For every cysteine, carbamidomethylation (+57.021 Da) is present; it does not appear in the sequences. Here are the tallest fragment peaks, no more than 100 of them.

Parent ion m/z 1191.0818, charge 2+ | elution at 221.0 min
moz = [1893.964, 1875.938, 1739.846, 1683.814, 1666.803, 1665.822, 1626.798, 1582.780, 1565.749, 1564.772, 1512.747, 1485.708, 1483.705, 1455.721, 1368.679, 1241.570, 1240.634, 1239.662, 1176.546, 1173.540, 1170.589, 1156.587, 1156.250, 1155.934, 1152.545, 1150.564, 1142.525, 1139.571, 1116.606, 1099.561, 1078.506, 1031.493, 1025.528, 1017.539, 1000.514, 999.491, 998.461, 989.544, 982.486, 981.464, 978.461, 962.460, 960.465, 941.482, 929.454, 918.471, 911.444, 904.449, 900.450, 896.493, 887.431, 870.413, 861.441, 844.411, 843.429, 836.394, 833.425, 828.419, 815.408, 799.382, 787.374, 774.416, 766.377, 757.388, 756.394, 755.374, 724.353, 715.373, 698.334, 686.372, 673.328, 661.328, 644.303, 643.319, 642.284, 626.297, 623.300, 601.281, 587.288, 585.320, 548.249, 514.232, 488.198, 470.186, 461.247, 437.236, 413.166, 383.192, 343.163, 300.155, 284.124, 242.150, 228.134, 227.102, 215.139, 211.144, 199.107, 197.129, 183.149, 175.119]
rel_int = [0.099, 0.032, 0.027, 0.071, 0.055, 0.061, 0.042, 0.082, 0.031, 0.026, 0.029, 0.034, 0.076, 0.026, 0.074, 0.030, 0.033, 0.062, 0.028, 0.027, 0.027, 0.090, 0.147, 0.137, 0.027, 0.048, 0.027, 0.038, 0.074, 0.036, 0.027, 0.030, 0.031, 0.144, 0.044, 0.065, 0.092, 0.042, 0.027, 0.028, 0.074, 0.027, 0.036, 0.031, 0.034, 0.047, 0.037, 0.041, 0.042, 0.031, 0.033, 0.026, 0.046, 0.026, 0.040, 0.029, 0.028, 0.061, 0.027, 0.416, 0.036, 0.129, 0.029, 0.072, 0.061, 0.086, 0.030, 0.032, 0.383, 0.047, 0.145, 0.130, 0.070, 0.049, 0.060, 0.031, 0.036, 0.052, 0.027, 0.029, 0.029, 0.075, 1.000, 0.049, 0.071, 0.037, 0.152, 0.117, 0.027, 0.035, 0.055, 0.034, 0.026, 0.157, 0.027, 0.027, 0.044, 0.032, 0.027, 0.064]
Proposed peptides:
* [Gln->pyro-Glu]-QSLAMQLNEKLEDVTPLPEGEG (99%)
Molecular formula: C102H165N25O38S
Precursor mass error: +0.9 ppm
Explained intensity: 54%
Cleavages seen: 13 of 21
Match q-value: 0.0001
Order taken from the database: Q1-A4, K10-L11, P18-G22
Interpreted peaks: PL-CO internal 183.149, TP internal 199.107, PL internal 211.144, PE internal 227.102, LN internal 228.134, QL internal 242.150, PEG internal 284.124, b4+ 383.192, PEGE internal 413.166, PLPE internal 437.236, y5-H2O+ 470.186, y5+ 488.198, b5+ 514.232, y6+ 601.281, PLPEGE internal 623.300, b6+ 642.284, y7+ 698.334, b7+ 755.374, y8+ 799.382, y16-H2O++ 861.441, b9+ 998.461, y11+ 1142.525, b12+ 1368.679, a13+ 1455.721, b13+ 1483.705, y14+ 1512.747, b14-H2O+ 1564.772, b14-NH3+ 1565.749, b14+ 1582.780, y15+ 1626.798, b15-H2O+ 1665.822, b15-NH3+ 1666.803, b15+ 1683.814, b17-H2O+ 1875.938, b17+ 1893.964

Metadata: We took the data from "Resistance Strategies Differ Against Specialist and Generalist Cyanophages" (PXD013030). Recorded for this sample: organism: Synechococcus; treatment: cyanophage infection. The proteins underwent trypsin digestion. Instrument: Q Exactive (fragmentation by HCD).